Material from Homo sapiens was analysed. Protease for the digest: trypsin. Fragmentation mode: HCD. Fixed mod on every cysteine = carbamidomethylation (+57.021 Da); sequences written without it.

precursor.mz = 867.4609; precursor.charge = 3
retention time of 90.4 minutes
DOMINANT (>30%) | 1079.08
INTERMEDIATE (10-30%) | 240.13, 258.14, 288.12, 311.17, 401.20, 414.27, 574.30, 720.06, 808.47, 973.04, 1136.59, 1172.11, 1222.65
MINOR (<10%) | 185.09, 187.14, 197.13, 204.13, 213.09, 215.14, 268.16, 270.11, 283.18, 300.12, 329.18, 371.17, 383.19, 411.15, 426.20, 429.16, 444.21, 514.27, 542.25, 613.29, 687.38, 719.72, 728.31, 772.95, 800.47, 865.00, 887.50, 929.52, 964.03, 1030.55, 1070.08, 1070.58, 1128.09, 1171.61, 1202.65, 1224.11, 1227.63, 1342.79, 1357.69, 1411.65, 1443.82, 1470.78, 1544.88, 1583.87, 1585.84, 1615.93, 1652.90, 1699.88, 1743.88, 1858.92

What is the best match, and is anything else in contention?
[+43.0058]-LTADPDSEIATTSLRVSLLCPLGK [99%]

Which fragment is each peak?
204.13 is y2, 414.27 is y4, 574.30 is y5, 687.38 is y6, 800.47 is y7, 887.50 is y8, 1342.79 is y12, 1443.82 is y13, 1544.88 is y14, 772.95 is y14^2, 1615.93 is y15, 808.47 is y15^2, 865.00 is y16^2, 929.52 is y17^2, 973.04 is y18^2, 1030.55 is y19^2, 1079.08 is y20^2, 1136.59 is y21^2, 1172.11 is y22^2, 1222.65 is y23^2, 258.14 is b2, 329.18 is b3, 444.21 is b4, 1227.63 is b23^2, 964.03 is y18-H2O^2, 1070.08 is y20-H2O^2, 1070.58 is y20-NH3^2, 1128.09 is y21-NH3^2, 240.13 is b2-H2O, 311.17 is b3-H2O, 426.20 is b4-H2O, 185.09 is int(DP-CO), 213.09 is int(DP), 268.16 is int(PLG), 270.11 is int(TAD-H2O), 288.12 is int(TAD), 300.12 is int(PDS), 371.17 is int(LCP), 401.20 is int(SEIA), 429.16 is int(PDSE), 542.25 is int(PDSEI), 613.29 is int(PDSEIA)

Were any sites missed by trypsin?
The missed-cleavage count is 1, with no cut after R15.

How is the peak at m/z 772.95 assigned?
The annotation at m/z 772.95 is y14^2, which stands for the last 14 residues (TTSLRVSLLCPLGK), charge 2+.